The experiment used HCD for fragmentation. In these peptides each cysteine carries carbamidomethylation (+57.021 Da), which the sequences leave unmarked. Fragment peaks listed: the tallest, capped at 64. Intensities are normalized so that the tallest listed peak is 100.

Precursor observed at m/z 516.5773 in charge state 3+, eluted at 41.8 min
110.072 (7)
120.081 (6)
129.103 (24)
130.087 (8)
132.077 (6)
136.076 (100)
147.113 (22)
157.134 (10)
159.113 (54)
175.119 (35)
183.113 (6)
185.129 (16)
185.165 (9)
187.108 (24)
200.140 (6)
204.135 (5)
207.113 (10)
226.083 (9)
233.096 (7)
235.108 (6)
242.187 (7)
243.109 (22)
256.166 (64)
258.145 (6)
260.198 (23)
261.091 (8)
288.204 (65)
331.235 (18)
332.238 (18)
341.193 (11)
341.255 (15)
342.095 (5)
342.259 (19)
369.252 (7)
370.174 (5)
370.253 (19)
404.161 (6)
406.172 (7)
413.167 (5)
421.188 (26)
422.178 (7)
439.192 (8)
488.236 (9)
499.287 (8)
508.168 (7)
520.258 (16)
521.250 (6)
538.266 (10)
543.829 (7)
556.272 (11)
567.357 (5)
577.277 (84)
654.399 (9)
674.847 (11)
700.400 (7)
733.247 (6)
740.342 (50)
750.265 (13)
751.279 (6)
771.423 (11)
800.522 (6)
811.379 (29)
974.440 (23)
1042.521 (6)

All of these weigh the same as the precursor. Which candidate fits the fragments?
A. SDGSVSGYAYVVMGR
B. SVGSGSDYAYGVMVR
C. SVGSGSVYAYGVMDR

C
Tally of matched b and y ions: 1 for A, 2 for B and 8 for C.

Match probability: 99%
Fragment matches:
m/z 175.119: y(1)
m/z 421.188: y(3)
m/z 520.258: y(4)
m/z 577.277: y(5)
m/z 740.342: y(6)
m/z 811.379: y(7)
m/z 974.440: y(8)
m/z 187.108: b(2)
m/z 404.161: y(3)-NH3
m/z 370.174: b(5)-H2O
m/z 556.272: b(7)-H2O
m/z 159.113: a(2)
m/z 207.113: int YA-CO
m/z 235.108: int YA
m/z 136.076: immonium Y